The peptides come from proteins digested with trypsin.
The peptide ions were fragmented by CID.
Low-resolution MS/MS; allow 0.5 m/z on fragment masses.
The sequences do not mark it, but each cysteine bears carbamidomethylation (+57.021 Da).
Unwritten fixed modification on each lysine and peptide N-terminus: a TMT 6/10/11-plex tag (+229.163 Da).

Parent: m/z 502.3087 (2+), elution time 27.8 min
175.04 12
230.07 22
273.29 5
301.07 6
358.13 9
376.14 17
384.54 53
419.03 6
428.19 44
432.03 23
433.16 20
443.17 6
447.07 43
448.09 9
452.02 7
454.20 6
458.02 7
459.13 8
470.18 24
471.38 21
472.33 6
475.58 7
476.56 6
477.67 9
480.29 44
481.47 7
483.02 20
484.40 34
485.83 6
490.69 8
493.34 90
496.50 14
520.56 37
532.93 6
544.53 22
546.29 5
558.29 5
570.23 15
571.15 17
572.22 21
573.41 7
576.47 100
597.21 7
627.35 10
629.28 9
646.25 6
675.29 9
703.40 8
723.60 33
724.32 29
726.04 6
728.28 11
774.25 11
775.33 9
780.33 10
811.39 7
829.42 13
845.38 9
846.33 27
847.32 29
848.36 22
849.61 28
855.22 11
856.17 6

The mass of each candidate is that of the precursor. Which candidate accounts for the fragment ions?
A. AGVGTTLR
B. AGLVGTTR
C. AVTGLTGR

Candidate B. Tally of matched b and y ions: 7 for A, 11 for B and 5 for C.

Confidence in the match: confident
Peak identities: y1 175.04, a1 273.29, b1 301.07, b2 358.13, precursor-H2O(2+) 493.34, b4 570.23, b5 627.35, y6 646.25, y7 703.40, b6 728.28, b7-H2O 811.39, b7 829.42